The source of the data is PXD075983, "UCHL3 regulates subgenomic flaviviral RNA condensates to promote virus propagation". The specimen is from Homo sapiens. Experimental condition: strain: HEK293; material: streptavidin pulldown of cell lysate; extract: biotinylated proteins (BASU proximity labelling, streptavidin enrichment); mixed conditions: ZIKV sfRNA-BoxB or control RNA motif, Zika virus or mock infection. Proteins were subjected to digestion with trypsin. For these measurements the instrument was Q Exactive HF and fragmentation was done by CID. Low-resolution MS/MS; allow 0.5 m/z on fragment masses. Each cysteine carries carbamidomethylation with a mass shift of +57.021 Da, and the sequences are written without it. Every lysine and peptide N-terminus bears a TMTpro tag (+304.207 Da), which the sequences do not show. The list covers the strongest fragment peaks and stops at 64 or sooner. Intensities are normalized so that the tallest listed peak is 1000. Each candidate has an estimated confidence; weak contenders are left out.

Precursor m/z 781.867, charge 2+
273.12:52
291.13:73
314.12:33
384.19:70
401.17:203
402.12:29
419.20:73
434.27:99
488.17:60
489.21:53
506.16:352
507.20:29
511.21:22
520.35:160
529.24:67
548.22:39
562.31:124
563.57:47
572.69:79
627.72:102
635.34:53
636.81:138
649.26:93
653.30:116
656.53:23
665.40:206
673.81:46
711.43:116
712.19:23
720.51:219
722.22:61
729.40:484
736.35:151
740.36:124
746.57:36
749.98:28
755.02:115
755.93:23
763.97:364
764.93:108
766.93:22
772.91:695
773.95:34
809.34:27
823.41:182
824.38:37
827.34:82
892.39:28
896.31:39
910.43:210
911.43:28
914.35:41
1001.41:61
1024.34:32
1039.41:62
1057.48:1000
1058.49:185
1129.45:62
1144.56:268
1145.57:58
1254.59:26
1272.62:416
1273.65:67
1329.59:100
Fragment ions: y3-H2O at 273.12; y3 at 291.13; y4-H2O at 401.17; y4 at 419.20; b1 at 434.27; y5-H2O at 488.17; y5 at 506.16; y5 M+1 at 507.20; b2 at 562.31; y6-H2O at 635.34; b3 at 649.26; y6 at 653.30; y7-H2O at 722.22; b4 at 736.35; y7 at 740.36; parent-H2O 2+ at 772.91; y8-H2O at 809.34; b5 at 823.41; b5 M+1 at 824.38; y8 at 827.34; b6-H2O at 892.39; y9-H2O at 896.31; b6 at 910.43; b6 M+1 at 911.43; y9 at 914.35; y10 at 1001.41; b7-H2O at 1039.41; b7 at 1057.48; b7 M+1 at 1058.49; y11 at 1129.45; b8 at 1144.56; b8 M+1 at 1145.57; b9-H2O at 1254.59; b9 at 1272.62; b9 M+1 at 1273.65; b10 at 1329.59
Best candidate: EQSSSSFSQGQS
How sure: confident
Calculated mass: 1561.7181 Da
Intensity explained: 66%
Specificity: one end was not made by the enzyme